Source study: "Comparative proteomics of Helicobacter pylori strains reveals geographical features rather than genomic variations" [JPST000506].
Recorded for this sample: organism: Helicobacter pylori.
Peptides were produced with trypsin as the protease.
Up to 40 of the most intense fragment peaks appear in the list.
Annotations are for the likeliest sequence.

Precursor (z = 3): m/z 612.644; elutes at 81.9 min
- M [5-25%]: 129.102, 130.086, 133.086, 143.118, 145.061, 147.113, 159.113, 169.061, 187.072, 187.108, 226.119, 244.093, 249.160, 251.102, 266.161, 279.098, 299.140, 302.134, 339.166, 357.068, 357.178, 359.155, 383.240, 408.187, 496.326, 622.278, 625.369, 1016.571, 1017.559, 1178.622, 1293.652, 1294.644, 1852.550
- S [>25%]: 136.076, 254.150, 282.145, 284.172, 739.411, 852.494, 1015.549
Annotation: 147.113 -> y1, 284.172 -> y2, 383.240 -> y3, 496.326 -> y4, 625.369 -> y5, 739.411 -> y6, 852.494 -> y7, 1178.622 -> y9, 1293.652 -> y10, 187.072 -> b2, 357.178 -> b4, 129.102 -> y1-H2O, 130.086 -> y1-NH3, 266.161 -> y2-H2O, 169.061 -> b2-H2O, 282.145 -> b3-H2O, 339.166 -> b4-H2O, 145.061 -> int(GS), 159.113 -> int(SV-CO), 187.108 -> int(SV), 244.093 -> int(NE), 251.102 -> int(DY-CO), 279.098 -> int(DY), 302.134 -> int(SVD), 359.155 -> int(GSVD), 136.076 -> immonium Y
Assignment: EGLGSVDYYINELVHK
Reliability: 99%
Competing matches: n/a
Chemical formula: C83H126N20O27
Theoretical neutral mass: 1834.9101 Da
Share of listed intensity explained: 71%
Cleavages seen: 11 of 15
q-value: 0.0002
Species: Helicobacter pylori